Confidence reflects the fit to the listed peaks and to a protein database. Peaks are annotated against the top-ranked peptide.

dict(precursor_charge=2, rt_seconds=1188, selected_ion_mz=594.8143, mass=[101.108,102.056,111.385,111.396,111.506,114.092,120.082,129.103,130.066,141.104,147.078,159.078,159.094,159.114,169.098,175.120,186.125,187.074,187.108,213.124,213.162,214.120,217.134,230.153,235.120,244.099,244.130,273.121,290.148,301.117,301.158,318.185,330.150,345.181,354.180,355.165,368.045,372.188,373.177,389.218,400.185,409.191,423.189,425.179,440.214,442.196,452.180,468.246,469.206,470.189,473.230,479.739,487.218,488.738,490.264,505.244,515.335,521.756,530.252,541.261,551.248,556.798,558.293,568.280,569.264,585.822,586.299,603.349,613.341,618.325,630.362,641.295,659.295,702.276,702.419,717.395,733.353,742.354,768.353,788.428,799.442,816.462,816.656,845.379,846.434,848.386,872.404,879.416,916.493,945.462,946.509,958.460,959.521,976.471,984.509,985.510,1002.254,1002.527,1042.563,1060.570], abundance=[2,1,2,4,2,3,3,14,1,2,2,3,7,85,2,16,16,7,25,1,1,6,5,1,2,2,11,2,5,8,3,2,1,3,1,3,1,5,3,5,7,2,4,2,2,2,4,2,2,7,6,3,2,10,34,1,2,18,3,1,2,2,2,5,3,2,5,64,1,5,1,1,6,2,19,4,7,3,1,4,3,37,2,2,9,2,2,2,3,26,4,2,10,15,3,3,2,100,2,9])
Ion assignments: 102.056: immonium E | 159.078: int. GE-CO | 159.114: a2 | 169.098: b2-H2O | 175.120: y1 | 186.125: int. NV-CO | 187.074: int. GE | 187.108: b2 | 213.162: int. VI | 214.120: int. NV | 244.130: b3 | 273.121: y2-NH3 | 290.148: y2 | 301.117: int. GEN | 345.181: a4 | 355.165: b4-H2O | 372.188: y3-NH3 | 373.177: b4 | 389.218: y3 | 400.185: int. VGEN | 469.206: b5-H2O | 470.189: b5-NH3 | 487.218: b5 | 490.264: y4 | 568.280: b6-H2O | 569.264: b6-NH3 | 586.299: precursor-NH3++ | 603.349: y5 | 702.419: y6 | 799.442: y7-NH3 | 816.462: y7 | 984.509: y9-H2O | 985.510: y9-H2O isotope | 1002.527: y9
Rank 1: SVGENVITVDR
Probability: 90%
PTMs: none
Molecular formula: C49H85N15O19
Calculated monoisotopic mass: 1187.6146 Da
Bond coverage: 9 of 10
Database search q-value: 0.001
From protein: Uncharacterized protein YrrD, contains PRC-barrel domain (SAMN02745219_00764, A0A1M6CUK1)
Protein positions: 60-70
Observed mass: 1187.614 Da
Termini: one end was not made by the enzyme

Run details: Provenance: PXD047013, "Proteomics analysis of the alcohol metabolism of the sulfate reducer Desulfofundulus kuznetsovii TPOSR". The biological material was derived from Desulfofundulus sp. TPOSR. Recorded for this sample: strain: TPOSR (DSM 110707); genome: GCF_011393055.1; material: cells; treatment: methanol (20 mM) as electron donor; time: mid-exponential phase. The peptides come from proteins digested with trypsin. These are HCD spectra acquired on Orbitrap Exploris 480.